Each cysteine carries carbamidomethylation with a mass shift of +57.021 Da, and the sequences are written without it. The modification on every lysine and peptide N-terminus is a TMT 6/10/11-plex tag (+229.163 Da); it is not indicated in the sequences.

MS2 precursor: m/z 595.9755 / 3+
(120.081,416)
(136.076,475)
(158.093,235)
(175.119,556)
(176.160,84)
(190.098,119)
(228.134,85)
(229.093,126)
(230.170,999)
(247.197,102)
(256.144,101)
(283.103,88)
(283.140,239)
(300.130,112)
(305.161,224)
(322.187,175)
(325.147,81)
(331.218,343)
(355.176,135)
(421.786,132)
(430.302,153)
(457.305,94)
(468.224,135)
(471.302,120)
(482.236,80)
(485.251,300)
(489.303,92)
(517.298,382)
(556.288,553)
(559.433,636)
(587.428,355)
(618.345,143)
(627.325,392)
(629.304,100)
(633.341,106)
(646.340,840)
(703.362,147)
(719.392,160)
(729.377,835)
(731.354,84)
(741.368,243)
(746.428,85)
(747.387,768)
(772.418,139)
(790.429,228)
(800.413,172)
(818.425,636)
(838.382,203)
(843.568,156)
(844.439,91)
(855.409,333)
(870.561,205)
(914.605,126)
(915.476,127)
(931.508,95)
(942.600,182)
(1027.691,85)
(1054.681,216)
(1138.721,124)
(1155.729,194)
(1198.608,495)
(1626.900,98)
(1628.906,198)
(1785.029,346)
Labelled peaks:
175.119	y1+ +R
322.187	y2+ +F
485.251	y3+ +Y
556.288	y4+ +A
627.325	y5+ +A
741.368	y6+ +N
855.409	y7+ +N
331.218	b1+ +T
517.298	b2+ +W
646.340	b3+ +E
747.387	b4+ +T
818.425	b5+ +A
931.508	b6+ +I
158.093	y1-NH3+
305.161	y2-NH3+
468.224	y3-NH3+
838.382	y7-NH3+
729.377	b4-H2O+
800.413	b5-H2O+
489.303	a2+
618.345	a3+
719.392	a4+
790.429	a5+
228.134	int(IN)
229.093	int(NN)
300.130	int(NNA)
120.081	immonium F
136.076	immonium Y
230.170	intact tag
Candidate: TWETAINNAAYFR
Estimated probability: 99%
Modified residues: only the fixed ones
Elemental formula: C79[13C]4H121N20[15N]O23
Mass error: -0.1 ppm
Intensity explained: 64%
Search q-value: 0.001

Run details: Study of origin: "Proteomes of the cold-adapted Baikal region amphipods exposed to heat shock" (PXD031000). Sample conditions: organism: Eulimnogammarus cyaneus; material: whole body; mixed conditions: heat shock (24.6 °C, 24 h), control 6 °C before and after exposition, pooled reference. The proteins underwent trypsin digestion. Instrument | Q Exactive. Multiply charged fragments may be listed at their singly charged m/z, since the data were charge-deconvoluted.